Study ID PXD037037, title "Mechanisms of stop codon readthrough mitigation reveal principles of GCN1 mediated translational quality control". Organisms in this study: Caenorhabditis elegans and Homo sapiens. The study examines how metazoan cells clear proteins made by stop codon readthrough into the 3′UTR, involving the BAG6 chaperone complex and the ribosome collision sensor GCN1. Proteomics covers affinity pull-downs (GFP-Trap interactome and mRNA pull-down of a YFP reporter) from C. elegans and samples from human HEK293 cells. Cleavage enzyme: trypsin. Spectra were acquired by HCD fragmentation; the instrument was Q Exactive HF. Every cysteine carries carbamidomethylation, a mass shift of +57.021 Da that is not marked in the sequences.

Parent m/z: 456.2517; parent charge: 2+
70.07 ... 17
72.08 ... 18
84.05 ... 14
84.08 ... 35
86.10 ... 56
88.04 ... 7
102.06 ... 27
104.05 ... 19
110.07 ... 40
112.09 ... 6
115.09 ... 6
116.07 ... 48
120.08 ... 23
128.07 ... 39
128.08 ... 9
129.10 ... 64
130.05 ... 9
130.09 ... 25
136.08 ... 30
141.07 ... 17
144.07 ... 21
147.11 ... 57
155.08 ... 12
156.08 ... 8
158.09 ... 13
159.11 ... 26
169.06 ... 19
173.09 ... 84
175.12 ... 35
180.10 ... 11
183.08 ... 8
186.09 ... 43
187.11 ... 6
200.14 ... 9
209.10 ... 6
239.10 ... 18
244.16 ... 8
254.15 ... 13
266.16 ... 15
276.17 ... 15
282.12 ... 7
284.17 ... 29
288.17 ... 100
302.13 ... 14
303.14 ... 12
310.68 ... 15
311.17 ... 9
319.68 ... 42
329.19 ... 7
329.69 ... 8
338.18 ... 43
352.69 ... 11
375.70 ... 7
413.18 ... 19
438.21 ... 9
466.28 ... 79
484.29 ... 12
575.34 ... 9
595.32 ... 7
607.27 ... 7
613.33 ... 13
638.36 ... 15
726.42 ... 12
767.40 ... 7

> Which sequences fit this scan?
ANLETVHK (secure)

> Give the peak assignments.
72.08,imm V
84.05,imm E-H2O
84.08,imm K-NH3
86.10,imm L/I
102.06,imm E
110.07,imm H
129.10,y(1)-H2O+
130.09,y(1)-NH3+
147.11,y(1)+
158.09,a(2)+
169.06,b(2)-NH3+
186.09,b(2)+
266.16,y(2)-H2O+
284.17,y(2)+
338.18,internal-TVH
466.28,y(4)-H2O+
484.29,y(4)+
595.32,y(5)-H2O+
613.33,y(5)+
726.42,y(6)+

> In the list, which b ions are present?
b2.

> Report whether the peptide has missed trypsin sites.
No site was missed.

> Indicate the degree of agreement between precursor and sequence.
Expected m/z 456.2509; deviation +1.8 ppm.

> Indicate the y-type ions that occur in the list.
y1, y2, y4, y5 and y6.